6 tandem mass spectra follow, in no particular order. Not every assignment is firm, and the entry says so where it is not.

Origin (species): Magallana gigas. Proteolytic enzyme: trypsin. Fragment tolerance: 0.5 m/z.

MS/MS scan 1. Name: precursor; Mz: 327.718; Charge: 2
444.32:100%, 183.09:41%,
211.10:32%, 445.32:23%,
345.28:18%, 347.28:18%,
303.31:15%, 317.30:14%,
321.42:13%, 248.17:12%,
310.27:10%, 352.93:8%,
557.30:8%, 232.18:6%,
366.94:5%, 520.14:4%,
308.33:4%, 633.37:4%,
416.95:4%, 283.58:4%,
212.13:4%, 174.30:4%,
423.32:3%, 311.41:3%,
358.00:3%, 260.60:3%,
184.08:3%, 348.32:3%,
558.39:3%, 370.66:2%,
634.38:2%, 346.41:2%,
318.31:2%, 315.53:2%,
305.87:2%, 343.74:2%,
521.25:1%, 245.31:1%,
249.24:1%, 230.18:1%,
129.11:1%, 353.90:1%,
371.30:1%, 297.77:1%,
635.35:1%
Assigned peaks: no ion series assigned
Candidates, best first: unidentified

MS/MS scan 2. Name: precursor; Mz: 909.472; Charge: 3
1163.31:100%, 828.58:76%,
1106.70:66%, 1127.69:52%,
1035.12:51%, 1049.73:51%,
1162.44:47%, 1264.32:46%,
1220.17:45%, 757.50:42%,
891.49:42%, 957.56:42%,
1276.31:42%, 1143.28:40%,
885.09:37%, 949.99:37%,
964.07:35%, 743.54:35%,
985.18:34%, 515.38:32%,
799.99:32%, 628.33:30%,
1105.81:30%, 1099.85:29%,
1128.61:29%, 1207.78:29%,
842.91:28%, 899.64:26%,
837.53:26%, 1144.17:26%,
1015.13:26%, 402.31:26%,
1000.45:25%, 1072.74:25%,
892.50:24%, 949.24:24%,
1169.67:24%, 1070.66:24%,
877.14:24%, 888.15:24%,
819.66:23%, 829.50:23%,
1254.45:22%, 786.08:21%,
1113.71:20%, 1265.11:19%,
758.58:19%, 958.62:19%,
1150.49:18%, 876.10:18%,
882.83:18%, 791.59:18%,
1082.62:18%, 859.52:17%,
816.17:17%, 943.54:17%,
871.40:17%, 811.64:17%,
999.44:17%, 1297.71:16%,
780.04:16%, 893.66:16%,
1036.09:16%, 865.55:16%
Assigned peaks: no ion series assigned
Candidates, best first: unknown

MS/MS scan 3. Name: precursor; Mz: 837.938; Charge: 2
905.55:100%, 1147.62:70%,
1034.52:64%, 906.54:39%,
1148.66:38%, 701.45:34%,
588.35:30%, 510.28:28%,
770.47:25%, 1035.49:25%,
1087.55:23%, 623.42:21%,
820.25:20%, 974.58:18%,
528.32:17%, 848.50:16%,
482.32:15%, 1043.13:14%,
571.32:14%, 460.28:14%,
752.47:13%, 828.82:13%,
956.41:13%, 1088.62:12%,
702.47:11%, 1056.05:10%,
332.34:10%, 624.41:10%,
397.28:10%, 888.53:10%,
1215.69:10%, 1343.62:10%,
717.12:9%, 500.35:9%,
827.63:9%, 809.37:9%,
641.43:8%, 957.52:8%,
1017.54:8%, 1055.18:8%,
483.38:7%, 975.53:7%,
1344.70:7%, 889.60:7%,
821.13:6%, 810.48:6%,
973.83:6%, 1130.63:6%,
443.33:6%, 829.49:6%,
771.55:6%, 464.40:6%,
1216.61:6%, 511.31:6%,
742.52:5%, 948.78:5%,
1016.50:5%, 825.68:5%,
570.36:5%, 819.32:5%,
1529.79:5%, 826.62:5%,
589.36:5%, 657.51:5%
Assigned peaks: no ion series assigned
Candidates, best first: unassigned

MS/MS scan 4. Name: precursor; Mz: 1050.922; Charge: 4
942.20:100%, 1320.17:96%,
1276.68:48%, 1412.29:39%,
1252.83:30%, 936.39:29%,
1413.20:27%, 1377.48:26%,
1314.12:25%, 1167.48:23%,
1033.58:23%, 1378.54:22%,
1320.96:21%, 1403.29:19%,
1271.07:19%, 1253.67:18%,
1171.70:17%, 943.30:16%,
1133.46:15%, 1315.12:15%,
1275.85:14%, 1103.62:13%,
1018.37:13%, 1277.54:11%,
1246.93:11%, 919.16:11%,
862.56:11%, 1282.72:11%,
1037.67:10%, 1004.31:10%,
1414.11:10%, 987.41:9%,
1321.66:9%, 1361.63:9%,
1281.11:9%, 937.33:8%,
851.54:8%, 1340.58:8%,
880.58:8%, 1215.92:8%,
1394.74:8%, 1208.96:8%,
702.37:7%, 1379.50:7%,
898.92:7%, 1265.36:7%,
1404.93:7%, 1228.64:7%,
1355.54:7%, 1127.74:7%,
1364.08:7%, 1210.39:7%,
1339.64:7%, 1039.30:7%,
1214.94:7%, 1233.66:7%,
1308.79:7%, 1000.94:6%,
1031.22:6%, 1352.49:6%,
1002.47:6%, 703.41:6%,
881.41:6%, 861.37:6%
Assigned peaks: no ion series assigned
Candidates, best first: unknown

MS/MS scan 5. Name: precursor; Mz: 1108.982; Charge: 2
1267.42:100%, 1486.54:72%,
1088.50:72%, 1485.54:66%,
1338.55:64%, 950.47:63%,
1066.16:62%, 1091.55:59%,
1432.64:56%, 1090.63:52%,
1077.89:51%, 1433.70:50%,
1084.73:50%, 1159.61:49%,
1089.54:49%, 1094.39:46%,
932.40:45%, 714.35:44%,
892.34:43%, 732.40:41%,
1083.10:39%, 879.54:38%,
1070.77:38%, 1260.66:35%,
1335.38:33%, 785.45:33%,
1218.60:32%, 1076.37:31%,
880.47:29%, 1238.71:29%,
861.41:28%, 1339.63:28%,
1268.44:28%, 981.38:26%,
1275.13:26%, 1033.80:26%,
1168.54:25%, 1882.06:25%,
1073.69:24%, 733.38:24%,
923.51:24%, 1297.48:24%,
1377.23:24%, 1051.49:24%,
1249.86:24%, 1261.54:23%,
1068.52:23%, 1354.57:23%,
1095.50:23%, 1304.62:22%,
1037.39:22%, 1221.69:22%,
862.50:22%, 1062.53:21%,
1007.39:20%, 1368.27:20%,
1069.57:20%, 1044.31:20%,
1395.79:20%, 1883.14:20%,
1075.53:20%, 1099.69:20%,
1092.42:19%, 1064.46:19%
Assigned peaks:
1267.42 y11
1486.54 y13+i
1485.54 y13
1338.55 y12
950.47 b9
932.40 b9-H2O
714.35 b7-H2O
732.40 b7
879.54 b8
861.41 b8-H2O
1339.63 y12+i
1268.44 y11+i
1882.06 y17
733.38 b7+i
1221.69 b12
1007.39 b10
1883.14 y17+i
Candidates, best first:
- AYTPEGIFAGVDDFEDEDNI	90%

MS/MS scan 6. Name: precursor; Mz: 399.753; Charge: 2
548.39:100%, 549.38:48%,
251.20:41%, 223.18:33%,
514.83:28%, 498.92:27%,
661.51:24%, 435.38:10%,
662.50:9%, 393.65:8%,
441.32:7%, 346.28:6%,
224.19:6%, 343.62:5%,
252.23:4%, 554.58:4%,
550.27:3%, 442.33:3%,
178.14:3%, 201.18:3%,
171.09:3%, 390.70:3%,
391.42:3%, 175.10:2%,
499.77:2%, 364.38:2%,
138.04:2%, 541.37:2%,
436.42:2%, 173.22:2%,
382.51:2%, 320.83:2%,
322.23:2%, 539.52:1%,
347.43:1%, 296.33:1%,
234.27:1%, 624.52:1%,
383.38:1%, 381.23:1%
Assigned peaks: no ion series assigned
Candidates, best first: no confident match